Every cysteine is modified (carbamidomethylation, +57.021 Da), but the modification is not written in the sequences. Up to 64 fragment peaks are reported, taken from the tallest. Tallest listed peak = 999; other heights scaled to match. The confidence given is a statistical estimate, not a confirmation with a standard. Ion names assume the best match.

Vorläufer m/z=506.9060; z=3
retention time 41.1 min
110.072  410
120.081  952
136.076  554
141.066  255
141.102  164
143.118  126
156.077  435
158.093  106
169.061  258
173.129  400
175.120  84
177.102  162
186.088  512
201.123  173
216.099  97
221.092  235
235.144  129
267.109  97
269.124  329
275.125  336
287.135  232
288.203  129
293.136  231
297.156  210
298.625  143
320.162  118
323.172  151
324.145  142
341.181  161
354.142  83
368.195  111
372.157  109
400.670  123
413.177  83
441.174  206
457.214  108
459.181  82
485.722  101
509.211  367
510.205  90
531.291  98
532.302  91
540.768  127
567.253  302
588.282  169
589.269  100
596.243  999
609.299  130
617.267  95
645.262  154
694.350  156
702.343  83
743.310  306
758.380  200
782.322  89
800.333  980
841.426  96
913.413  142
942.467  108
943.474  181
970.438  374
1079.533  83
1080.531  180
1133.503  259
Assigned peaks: 156.077 (y1+ +H) | 293.136 (y2+ +H) | 509.211 (y4+ +SE) | 596.243 (y5+ +S) | 298.625 (y5++) | 743.310 (y6+ +F) | 372.157 (y6++) | 800.333 (y7+ +G) | 400.670 (y7++) | 913.413 (y8+ +L) | 457.214 (y8++) | 970.438 (y9+ +G) | 485.722 (y9++) | 1133.503 (y10+ +Y) | 567.253 (y10++) | 186.088 (b2+ +AN) | 287.135 (b3+ +T) | 275.125 (y2-H2O+) | 782.322 (y7-H2O+) | 169.061 (b2-NH3+) | 269.124 (b3-H2O+) | 368.195 (b4-H2O+) | 588.282 (b6-H2O+) | 702.343 (b7-NH3+) | 758.380 (b8-H2O+) | 158.093 (a2+) | 173.129 (internal TV-CO) | 201.123 (internal TV) | 216.099 (internal NT) | 221.092 (internal YG) | 267.109 (internal EH) | 320.162 (internal VYG) | 354.142 (internal SEH) | 441.174 (internal SSEH) | 110.072 (imm(H)) | 120.081 (imm(F)) | 136.076 (imm(Y))
Leading candidate: ANTVYGLGFSSEHH (confidence 99%)
Bonds covered: 11 of 13; Protein: Homer protein homolog 1 (HOMER1, Q86YM7); Protein positions: 82-95; Protein's organism: Homo sapiens; Measured neutral mass: 1517.696 Da

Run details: Taxon: Homo sapiens. Fragmented by HCD.